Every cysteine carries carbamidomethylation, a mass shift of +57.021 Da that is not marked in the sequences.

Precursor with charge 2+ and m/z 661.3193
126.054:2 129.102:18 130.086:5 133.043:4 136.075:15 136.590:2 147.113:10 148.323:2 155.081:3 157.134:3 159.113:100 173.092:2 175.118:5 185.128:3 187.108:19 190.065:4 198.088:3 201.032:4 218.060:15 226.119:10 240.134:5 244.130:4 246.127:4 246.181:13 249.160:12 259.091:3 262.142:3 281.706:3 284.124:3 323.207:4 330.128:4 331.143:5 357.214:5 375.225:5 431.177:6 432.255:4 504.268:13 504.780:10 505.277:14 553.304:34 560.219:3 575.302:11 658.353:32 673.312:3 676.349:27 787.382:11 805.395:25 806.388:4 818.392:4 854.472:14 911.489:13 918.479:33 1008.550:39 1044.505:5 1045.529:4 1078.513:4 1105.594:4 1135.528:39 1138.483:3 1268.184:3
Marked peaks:
y1 147.113
y2 246.181
y3 375.225
y4 504.268
y5 575.302
y6 676.349
y7 805.395
y8 918.479
y9 1078.513
y10 1135.528
b2 187.108
b3 244.130
y1-H2O 129.102
y1-NH3 130.086
y3-H2O 357.214
y7-H2O 787.382
b3-H2O 226.119
a2 159.113
internal-TA-H2O 155.081
internal-TA 173.092
internal-GC-CO 190.065
internal-GC 218.060
internal-EE 259.091
internal-AEE 330.128
internal-GCL 331.143
internal-ETAE 431.177
C(cam) immonium 133.043
Proposed sequence: SVGCLETAEEVK
Posterior probability: 0.99
Formula: C54H92N14O22S; Monoisotopic mass: 1320.6231 Da; Precursor error: +0.7 ppm; Protein: Myosin-9 (MYH9, P35579); Location: 1376-1387; Taxon: Homo sapiens; Observed mass: 1320.624 Da; Order not fixed by the main ion series: S1-V2

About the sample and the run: Material from Homo sapiens was analysed. Recorded for this sample: strain: HCA2-hTert; material: primary fibroblasts; genotype: wild type; treatment: heavy SILAC labeling (13C6 Arg, 13C6 Lys); time: 0 days of labeling; medium: SILAC MEM with 15% dialyzed FBS; setting: confluent quiescent culture. Fragmentation = HCD.